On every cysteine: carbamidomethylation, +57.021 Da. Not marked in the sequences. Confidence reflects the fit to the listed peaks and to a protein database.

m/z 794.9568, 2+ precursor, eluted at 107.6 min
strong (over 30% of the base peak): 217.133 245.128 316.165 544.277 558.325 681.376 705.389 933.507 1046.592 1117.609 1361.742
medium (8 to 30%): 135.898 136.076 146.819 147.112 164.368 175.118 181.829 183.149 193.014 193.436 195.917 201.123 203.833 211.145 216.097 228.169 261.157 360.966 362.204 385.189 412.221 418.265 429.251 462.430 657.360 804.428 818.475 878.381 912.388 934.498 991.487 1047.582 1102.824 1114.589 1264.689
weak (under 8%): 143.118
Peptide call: VKPFAIDIFPVTNK (99%)
Modifications: none
Chemical formula: C77H121N17O19
Explained intensity: 72%
Source protein: Inactive C-alpha-formylglycine-generating enzyme 2 (SUMF2, Q8NBJ7)
Protein positions: 59-72
Protein's organism: Homo sapiens
Cleavage: one end was not made by the enzyme
Residues the ladder does not order: V1-K2, P10-V11
What each peak is: 147.112 [y1] | 261.157 [y2] | 362.204 [y3] | 558.325 [y5] | 705.389 [y6] | 818.475 [y7] | 933.507 [y8] | 1046.592 [y9] | 1117.609 [y10] | 1264.689 [y11] | 1361.742 [y12] | 681.376 [y12(2+)] | 228.169 [b2] | 211.145 [b2-NH3] | 201.123 [internal VT] | 216.097 [internal TN] | 217.133 [internal PF-CO] | 245.128 [internal PF] | 316.165 [internal PFA] | 412.221 [internal PVTN] | 429.251 [internal PFAI] | 544.277 [internal PFAID] | 657.360 [internal PFAIDI]

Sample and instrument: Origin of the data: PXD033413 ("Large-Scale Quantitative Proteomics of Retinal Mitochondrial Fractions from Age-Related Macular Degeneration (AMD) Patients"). Organism(s): Homo sapiens. Proteolytic enzyme: trypsin. Acquisition was done on Orbitrap Fusion Lumos.